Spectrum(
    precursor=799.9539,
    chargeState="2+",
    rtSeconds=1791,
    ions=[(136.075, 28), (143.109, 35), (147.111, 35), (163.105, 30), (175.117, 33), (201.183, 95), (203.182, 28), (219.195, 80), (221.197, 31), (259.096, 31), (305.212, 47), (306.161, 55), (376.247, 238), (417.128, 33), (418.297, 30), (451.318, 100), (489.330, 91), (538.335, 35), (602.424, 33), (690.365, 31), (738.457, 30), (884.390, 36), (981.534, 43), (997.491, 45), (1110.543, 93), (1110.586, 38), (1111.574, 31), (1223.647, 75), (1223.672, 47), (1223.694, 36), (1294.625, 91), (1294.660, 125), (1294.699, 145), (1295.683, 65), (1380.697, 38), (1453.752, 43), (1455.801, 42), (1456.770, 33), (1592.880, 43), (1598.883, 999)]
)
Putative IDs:
1. (itraq8)-AILLTQGYEMR: 99%
Modifications: an iTRAQ 8-plex tag on the N-terminus | Elemental formula: C64[13C]7H119N18[15N]O20S | Monoisotopic mass: 1597.8805 Da | Precursor error: +8.0 ppm | Bond coverage: 6 of 10 | Protein's organism: Arachis hypogaea
Fragment assignments: 1598.883: precursor, 376.247: b1, 1110.543: y9, 489.330: b2, 1223.647: y10, 306.161: y2, 305.212: intact tag, 997.491: y8, 884.390: y7, 602.424: b3, 175.117: y1, 136.075: imm Y

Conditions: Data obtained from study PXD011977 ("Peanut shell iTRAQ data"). Sample origin: Arachis hypogaea. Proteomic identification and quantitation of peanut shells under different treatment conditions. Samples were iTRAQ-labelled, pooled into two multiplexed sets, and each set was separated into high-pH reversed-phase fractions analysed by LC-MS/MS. Experimental condition: run type: fraction series; material: shell; extract: high-pH reversed-phase peptide fraction; itraq channels: mixed treatment conditions. The protein sample was treated with trypsin for digestion. Acquisition was done on TripleTOF 5600.